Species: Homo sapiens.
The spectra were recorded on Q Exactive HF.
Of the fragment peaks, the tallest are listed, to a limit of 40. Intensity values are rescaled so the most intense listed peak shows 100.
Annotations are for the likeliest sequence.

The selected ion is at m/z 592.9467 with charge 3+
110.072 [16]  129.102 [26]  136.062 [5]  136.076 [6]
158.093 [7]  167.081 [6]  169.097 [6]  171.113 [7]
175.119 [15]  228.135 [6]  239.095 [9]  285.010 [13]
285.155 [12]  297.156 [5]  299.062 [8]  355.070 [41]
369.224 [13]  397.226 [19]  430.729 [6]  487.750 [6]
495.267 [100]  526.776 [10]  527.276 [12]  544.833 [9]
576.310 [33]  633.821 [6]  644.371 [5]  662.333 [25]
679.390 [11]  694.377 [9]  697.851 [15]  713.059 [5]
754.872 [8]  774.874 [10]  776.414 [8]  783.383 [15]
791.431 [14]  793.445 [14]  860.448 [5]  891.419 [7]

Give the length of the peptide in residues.
Peptide length = 16 residues.

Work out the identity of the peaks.
175.119 y1; 891.419 y7; 171.113 b2; 285.155 b3; 158.093 y1-NH3; 793.445 y7-H3PO4; 397.226 y7-H3PO4(2+); 526.776 y9-H3PO4(2+); 576.310 y10-H3PO4(2+); 633.821 y11-H3PO4(2+); 662.333 y12-H3PO4(2+); 697.851 y13-H3PO4(2+); 754.872 y14-H3PO4(2+); 783.383 y15-H3PO4(2+); 297.156 PQA internal; 527.276 y9-H3PO4(2+) M+1

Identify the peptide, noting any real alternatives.
LGNAGDVC(+57.02)VPQAS(+79.97)PRR (confidence 99%)

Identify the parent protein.
Coiled-coil domain-containing protein 8 (CCDC8, Q9H0W5), residues 249 to 264.

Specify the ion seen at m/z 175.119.
The signal at m/z 175.119 is annotated y1: the last residue (R), charge 1+.

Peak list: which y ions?
y1 and y7.